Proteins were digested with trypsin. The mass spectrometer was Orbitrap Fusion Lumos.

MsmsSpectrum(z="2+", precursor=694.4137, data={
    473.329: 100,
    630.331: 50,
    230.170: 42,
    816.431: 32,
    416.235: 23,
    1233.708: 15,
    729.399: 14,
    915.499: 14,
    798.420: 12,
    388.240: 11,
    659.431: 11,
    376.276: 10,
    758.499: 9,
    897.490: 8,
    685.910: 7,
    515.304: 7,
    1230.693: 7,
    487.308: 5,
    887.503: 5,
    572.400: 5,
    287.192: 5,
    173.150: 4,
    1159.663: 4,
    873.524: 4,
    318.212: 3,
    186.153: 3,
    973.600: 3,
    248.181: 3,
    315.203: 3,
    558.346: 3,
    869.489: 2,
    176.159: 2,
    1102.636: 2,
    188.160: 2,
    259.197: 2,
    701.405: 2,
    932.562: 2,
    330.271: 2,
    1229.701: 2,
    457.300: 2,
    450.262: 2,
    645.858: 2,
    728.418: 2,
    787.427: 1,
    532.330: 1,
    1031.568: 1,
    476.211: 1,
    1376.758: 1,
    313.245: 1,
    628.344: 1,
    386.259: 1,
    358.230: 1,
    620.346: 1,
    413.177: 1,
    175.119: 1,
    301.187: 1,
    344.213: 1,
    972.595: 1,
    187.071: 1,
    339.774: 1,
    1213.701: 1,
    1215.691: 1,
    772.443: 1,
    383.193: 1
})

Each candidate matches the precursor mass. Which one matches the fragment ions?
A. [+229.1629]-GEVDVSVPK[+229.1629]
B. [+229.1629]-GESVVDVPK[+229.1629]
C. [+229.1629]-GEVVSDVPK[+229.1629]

Option A: [+229.1629]-GEVDVSVPK[+229.1629]. How many b and y ions match? 14 for A, 10 for B and 12 for C.

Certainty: very high
Fragment ions: y1 at 376.276; y2 at 473.329; y3 at 572.400; y4 at 659.431; y5 at 758.499; y6 at 873.524; y7 at 972.595; b1 at 287.192; b2 at 416.235; b3 at 515.304; b4 at 630.331; b5 at 729.399; b6 at 816.431; b7 at 915.499; b6-H2O at 798.420; b7-H2O at 897.490; a1 at 259.197; a2 at 388.240; a3 at 487.308; a5 at 701.405; a7 at 887.503; cleaved tag at 230.170